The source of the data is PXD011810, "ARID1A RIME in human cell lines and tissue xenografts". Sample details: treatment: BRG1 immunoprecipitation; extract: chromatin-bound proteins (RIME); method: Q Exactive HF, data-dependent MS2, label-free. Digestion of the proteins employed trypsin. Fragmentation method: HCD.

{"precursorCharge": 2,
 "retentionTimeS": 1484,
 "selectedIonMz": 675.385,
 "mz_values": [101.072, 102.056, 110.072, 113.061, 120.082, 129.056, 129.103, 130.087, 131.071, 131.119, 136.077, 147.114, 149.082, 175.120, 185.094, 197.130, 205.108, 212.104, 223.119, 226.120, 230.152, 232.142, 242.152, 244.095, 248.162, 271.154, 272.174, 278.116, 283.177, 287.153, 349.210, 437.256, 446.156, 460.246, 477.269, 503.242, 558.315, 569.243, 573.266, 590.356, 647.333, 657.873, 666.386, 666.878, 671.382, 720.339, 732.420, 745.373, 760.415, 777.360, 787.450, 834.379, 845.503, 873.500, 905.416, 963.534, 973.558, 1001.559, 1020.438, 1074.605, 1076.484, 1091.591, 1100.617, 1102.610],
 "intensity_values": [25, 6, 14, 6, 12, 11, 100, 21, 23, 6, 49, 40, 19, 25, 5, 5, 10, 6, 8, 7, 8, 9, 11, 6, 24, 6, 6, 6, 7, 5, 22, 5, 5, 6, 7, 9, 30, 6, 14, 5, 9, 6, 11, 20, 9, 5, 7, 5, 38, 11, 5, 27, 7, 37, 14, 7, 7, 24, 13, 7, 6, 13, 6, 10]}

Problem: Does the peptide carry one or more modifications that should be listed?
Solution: No, nothing to report.

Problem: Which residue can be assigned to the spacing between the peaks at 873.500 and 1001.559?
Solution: The match is glutamine (Q): gap 128.059, residue mass 128.059.

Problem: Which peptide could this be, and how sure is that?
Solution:
1) NRQTFLLQTTK, 0.99

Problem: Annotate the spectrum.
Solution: {"129.103": "y1-18", "147.114": "y1", "760.415": "b6", "873.500": "b7", "101.072": "immonium Q", "248.162": "y2", "1001.559": "b8", "349.210": "y3", "130.087": "y1-17", "666.878": "p-17^2", "120.082": "immonium F", "666.386": "p-18^2", "1102.610": "b9", "647.333": "b5", "230.152": "y2-18", "845.503": "a7", "732.420": "a6", "477.269": "y4", "973.558": "a8", "460.246": "y4-17", "271.154": "b2", "437.256": "b7^2", "590.356": "y5"}

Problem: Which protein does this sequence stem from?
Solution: Metastasis-associated protein MTA2 (MTA2, O94776), residues 450 to 460.

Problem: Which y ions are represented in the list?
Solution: y1, y2, y3, y4 and y5.

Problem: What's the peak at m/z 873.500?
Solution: The annotation at m/z 873.500 is b7, which stands for the first 7 residues (NRQTFLL), charge 1+.

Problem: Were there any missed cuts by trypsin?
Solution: 1; cleavage was missed after R2.